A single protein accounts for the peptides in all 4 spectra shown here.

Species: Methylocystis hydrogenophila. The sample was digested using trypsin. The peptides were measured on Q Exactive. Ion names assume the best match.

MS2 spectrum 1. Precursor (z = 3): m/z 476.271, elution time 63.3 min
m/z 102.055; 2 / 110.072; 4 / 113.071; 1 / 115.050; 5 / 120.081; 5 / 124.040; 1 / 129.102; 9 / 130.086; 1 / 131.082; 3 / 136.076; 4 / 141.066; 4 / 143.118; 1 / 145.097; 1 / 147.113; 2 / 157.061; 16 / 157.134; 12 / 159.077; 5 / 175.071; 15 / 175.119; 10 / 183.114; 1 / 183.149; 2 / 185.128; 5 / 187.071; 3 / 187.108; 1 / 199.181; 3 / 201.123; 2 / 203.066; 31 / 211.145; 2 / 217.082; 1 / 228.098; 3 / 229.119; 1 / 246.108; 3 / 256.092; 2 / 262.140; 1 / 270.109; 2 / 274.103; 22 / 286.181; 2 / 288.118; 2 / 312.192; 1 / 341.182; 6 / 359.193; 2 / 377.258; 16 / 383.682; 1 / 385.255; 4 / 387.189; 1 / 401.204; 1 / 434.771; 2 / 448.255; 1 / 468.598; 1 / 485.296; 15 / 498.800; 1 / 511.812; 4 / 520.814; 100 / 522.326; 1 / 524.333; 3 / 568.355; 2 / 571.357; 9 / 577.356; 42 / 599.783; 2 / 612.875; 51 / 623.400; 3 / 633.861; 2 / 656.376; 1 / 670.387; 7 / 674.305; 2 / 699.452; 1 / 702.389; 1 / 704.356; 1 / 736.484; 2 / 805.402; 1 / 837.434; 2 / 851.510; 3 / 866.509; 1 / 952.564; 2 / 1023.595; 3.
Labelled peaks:
y1	175.119
y3	385.255
y6(2+)	377.258
y7(2+)	434.771
y8(2+)	485.296
y9(2+)	520.814
y10(2+)	577.356
y11(2+)	612.875
y12(2+)	670.387
b2	203.066
b3	274.103
b4	387.189
b7	674.305
y4-NH3	524.333
y5-NH3	623.400
y6-NH3	736.484
y7-NH3	851.510
y8-NH3	952.564
y9-NH3	1023.595
y9-H2O(2+)	511.812
y10-H2O(2+)	568.355
b3-H2O	256.092
a2	175.071
a3	246.108
a4	359.193
int(AL-CO)	157.134
int(DA-CO)	159.077
int(PL-CO)	183.149
int(AL)	185.128
int(DA)	187.071
int(DL-CO)	201.123
int(PL)	211.145
int(TD)	217.082
int(DL)	229.119
int(ATD-H2O)	270.109
int(ATD)	288.118
int(LATD)	401.204
Best candidate: SDALATDLVRPLR
Estimated probability: 99%

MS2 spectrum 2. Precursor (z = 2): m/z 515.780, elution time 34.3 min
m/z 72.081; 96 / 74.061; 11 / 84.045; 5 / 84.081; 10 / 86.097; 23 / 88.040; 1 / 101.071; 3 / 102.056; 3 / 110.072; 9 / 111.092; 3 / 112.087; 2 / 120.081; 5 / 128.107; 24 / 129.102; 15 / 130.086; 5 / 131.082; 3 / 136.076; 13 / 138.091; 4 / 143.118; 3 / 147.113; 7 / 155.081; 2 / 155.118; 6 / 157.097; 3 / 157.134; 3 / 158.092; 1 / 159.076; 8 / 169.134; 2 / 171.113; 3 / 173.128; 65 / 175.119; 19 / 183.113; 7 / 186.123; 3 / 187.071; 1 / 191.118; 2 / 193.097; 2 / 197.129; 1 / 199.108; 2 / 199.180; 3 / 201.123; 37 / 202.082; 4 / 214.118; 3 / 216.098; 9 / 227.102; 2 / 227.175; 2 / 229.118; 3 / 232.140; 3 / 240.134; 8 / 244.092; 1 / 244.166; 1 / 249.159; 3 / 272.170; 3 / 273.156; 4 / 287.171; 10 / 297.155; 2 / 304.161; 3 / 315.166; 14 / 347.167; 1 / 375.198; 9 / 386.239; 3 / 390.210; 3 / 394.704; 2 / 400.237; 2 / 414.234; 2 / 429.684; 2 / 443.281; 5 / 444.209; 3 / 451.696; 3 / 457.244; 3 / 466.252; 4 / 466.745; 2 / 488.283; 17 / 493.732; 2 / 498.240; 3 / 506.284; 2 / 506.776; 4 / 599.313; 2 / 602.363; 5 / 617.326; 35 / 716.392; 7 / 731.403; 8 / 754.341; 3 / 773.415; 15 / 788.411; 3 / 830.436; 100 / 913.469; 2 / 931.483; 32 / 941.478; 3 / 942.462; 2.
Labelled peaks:
y1	175.119
y2	304.161
y3	375.198
y4	488.283
y5	617.326
y6	716.392
y7	773.415
y8	830.436
y9	931.483
b2	201.123
b4	315.166
b5	414.234
y1-NH3	158.092
y5-H2O	599.313
y9-H2O	913.469
y9-H2O(2+)	457.244
b2-H2O	183.113
b3-H2O	240.134
b4-H2O	297.155
a2	173.128
a4	287.171
a5	386.239
precursor-H2O(2+)	506.776
int(GV-CO)	129.102
int(TG-CO)	131.082
int(GV)	157.097
int(TG)	159.076
int(GGV)	214.118
int(TGG)	216.098
int(VE)	229.118
imm. V	72.081
imm. T	74.061
imm. E-H2O	84.045
imm. L/I	86.097
imm. E	102.056
imm. R-NH3	112.087
Best candidate: VTGGVELAER
Estimated probability: 99%

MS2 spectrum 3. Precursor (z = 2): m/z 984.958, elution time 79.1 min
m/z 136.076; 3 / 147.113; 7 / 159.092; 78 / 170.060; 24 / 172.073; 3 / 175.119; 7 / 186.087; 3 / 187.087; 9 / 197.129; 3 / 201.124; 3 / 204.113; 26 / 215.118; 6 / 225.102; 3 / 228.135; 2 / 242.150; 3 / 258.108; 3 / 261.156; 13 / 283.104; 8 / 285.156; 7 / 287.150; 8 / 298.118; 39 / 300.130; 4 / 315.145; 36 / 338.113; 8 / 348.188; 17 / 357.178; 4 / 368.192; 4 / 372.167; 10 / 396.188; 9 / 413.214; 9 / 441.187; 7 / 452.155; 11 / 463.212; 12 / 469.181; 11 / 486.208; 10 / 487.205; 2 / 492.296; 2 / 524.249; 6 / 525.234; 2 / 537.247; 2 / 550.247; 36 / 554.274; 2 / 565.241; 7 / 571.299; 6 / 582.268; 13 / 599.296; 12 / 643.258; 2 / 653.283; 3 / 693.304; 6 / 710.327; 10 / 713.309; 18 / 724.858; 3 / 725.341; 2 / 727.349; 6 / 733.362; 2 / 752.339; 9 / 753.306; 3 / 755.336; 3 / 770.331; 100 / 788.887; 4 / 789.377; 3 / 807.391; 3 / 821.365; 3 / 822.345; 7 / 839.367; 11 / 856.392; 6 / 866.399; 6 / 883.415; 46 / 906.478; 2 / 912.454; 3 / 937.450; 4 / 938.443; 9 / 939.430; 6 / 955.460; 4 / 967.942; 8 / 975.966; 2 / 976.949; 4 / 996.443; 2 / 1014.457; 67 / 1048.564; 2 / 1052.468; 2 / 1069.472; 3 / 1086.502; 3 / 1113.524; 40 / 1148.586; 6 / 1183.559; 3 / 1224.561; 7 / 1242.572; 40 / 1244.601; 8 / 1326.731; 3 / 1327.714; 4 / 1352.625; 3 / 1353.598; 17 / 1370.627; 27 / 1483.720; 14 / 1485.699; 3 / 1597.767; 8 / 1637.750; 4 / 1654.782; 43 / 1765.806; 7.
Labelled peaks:
y1	147.113
y2	261.156
y3	348.188
y4	463.212
y5	550.247
y6	713.309
y7	770.331
y8	883.415
y9	1014.457
y10	1113.524
y11	1242.572
y12	1370.627
y13	1483.720
y14	1597.767
y15	1654.782
b2	315.145
b3	372.167
b4	486.208
b5	599.296
b6	727.349
b7	856.392
b8	955.460
b9	1086.502
y7-NH3	753.306
y9-H2O	996.443
y11-H2O	1224.561
y12-H2O	1352.625
y12-NH3	1353.598
y15-NH3	1637.750
y16-NH3	1765.806
b2-NH3	298.118
b4-NH3	469.181
b5-NH3	582.268
b6-NH3	710.327
b7-NH3	839.367
b8-H2O	937.450
b8-NH3	938.443
b9-NH3	1069.472
a2	287.150
a5	571.299
int(GN)	172.073
int(QG)	186.087
int(NL)	228.135
int(LQ)	242.150
int(QE)	258.108
int(GNL)	285.156
int(QGN)	300.130
int(QEV)	357.178
int(QGNL)	413.214
imm. Y	136.076
imm. W	159.092
Best candidate: WQGNLQEVMIGYSDSNK
Estimated probability: 99%

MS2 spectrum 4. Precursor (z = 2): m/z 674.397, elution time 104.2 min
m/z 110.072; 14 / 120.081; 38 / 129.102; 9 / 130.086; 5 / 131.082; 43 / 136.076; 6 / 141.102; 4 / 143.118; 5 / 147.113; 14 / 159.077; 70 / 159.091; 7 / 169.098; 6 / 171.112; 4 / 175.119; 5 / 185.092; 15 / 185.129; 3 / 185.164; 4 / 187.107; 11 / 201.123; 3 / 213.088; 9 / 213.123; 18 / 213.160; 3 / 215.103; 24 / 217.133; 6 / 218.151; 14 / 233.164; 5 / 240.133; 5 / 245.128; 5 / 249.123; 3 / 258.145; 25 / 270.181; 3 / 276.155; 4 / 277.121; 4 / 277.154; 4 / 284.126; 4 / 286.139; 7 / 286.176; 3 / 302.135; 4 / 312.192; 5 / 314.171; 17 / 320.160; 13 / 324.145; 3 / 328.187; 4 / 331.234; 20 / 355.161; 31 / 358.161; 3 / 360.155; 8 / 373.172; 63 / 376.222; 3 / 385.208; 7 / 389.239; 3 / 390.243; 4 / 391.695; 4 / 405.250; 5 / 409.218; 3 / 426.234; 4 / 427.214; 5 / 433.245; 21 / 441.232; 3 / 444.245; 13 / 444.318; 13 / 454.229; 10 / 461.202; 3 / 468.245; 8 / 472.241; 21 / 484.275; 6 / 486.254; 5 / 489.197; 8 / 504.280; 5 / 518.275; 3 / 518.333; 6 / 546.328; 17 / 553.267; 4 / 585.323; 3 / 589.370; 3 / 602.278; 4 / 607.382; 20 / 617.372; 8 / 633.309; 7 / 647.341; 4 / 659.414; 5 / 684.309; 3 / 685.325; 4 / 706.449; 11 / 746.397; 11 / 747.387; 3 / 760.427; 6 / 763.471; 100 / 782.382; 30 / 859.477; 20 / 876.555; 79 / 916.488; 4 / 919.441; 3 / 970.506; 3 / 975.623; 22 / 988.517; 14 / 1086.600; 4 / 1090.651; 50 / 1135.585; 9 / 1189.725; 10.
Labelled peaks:
y1	147.113
y2	218.151
y3	331.234
y4	444.318
y5	607.382
y6	706.449
y7	763.471
y8	876.555
y9	975.623
y10	1090.651
y11	1189.725
b2	159.077
b3	258.145
b4	373.172
b5	472.241
b6	585.323
y1-H2O	129.102
y1-NH3	130.086
y2-NH3	201.123
b3-H2O	240.133
b4-H2O	355.161
b5-H2O	454.229
a2	131.082
a5	444.245
int(AV-CO)	143.118
int(AV)	171.112
int(LA)	185.129
int(VL-CO)	185.164
int(VD-CO)	187.107
int(VL)	213.160
int(VD)	215.103
int(VLG)	270.181
int(YL)	277.154
int(AVD)	286.139
int(VDV)	314.171
int(GVY)	320.160
int(DVL)	328.187
int(VYL)	376.222
int(AVDV)	385.208
int(LGVY)	433.245
imm. Y	136.076
Best candidate: SAVDVLGVYLLAK
Estimated probability: 99%

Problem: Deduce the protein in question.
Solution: Phosphoenolpyruvate carboxylase (ppc, A0A3G8M6Q0, Methylocystis rosea).

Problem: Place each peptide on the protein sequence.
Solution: SDALATDLVRPLR (381-393), SAVDVLGVYLLAK (497-509), WQGNLQEVMIGYSDSNK (559-575), VTGGVELAER (848-857).

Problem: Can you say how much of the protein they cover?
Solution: In residues: 53 of 917, or 6%.